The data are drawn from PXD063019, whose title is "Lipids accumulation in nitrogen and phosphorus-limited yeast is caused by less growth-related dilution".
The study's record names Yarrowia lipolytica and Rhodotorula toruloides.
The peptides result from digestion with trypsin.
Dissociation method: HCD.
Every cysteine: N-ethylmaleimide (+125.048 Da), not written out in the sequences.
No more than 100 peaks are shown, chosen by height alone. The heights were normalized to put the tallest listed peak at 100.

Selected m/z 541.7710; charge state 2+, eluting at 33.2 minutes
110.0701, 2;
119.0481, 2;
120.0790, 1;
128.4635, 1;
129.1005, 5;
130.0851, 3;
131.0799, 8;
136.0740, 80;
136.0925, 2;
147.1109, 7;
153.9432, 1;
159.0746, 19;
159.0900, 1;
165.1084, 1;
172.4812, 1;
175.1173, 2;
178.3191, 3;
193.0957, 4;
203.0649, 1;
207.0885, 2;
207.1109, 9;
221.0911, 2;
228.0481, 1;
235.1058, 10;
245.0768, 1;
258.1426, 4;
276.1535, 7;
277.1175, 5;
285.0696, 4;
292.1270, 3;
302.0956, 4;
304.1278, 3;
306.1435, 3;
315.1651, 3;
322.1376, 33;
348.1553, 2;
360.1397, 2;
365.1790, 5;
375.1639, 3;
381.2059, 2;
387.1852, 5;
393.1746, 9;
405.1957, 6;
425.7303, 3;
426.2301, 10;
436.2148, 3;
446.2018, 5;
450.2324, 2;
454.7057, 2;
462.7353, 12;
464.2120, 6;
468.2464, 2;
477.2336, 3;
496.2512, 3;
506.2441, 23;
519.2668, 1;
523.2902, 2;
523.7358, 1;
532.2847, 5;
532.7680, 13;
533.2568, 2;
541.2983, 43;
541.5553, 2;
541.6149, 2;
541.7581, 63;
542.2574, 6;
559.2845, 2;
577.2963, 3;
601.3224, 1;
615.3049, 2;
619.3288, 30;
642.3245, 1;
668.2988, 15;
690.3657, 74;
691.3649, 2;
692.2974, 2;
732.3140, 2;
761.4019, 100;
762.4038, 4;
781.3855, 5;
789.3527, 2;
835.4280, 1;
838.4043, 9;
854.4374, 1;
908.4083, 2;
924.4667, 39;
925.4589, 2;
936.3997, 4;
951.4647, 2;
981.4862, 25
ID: TGYAALTEEK
P(correct): 0.99
Molecular formula: C47H75N11O18; Explained intensity: 70%; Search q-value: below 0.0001; Protein match: RHTO0S02e11958g1_1 (RHTO0S_02e11958g, A0A061APA0); Species: Rhodotorula toruloides
Labelled peaks: y(1) 147.11 | y(2) 276.15 | y(3) 405.20 | y(4) 506.24 | y(5) 619.33 | y(6) 690.37 | y(7) 761.40 | y(7)^2 381.21 | y(8) 924.47 | y(8)^2 462.74 | y(9) 981.49 | b(2) 159.07 | b(3) 322.14 | b(4) 393.17 | b(5) 464.21 | b(6) 577.30 | y(1)-18 129.10 | y(1)-17 130.09 | y(2)-18 258.14 | y(3)-18 387.19 | y(5)-18 601.32 | b(3)-18 304.13 | b(4)-18 375.16 | b(5)-18 446.20 | b(6)-18 559.28 | a(2) 131.08 | a(4) 365.18 | a(5) 436.21 | parent-18^2 532.77 | parent-17^2 533.26 | internal GY-28 193.10 | internal YA-28 207.11 | internal GY 221.09 | internal YA 235.11 | internal GYA 292.13 | internal YAA 306.14 | internal TEE 360.14 | immonium Y 136.07 | y(6)+i 691.36 | y(7)+i 762.40